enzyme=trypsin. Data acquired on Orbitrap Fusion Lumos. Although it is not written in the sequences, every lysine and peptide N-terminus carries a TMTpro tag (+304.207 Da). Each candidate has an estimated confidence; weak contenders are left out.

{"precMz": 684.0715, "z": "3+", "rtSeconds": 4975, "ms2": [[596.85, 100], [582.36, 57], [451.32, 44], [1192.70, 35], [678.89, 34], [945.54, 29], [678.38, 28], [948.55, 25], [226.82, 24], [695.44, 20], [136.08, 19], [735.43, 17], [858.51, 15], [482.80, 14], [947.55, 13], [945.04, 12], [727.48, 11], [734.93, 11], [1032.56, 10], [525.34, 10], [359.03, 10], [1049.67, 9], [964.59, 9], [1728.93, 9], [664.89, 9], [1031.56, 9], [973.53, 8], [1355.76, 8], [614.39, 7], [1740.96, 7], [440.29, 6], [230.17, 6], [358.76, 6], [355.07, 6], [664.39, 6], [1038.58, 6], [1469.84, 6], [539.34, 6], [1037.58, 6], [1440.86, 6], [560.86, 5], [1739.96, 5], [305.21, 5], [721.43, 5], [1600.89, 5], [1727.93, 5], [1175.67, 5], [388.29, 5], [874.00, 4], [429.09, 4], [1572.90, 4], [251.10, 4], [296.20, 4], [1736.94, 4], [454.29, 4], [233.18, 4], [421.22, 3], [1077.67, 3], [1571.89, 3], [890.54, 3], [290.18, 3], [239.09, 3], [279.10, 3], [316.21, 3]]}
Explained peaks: 451.32 y1 | 582.36 y2 | 695.44 y3 | 858.51 y4 | 973.53 y5 | 316.21 b3 2+ | 454.29 b5 2+ | 964.59 b6 | 482.80 b6 2+ | 1077.67 b7 | 539.34 b7 2+ | 1192.70 b8 | 596.85 b8 2+ | 1355.76 b9 | 678.38 b9 2+ | 734.93 b10 2+ | 1571.89 y11-H2O | 614.39 b3-NH3 | 727.48 b4-NH3 | 890.54 b5-NH3 | 1175.67 b8-NH3 | 1049.67 a7 | 251.10 int. DY-CO | 279.10 int. DY | 136.08 Y immonium | 305.21 whole tag | 678.89 b9 2+ isotope | 735.43 b10 2+ isotope | 1572.90 y11-H2O isotope
Candidate peptides: {"RVALYGIDYLMK": 0.99}
PTMs: only the fixed ones; Chemical formula: C83[13C]14H158N18[15N]4O23S; Theoretical neutral mass: 2049.1942 Da; Precursor error: -0.7 ppm; Cleavages seen: 8 of 11; Measured neutral mass: 2049.193 Da; Order not fixed by the main ion series: R1-A3, L4-Y5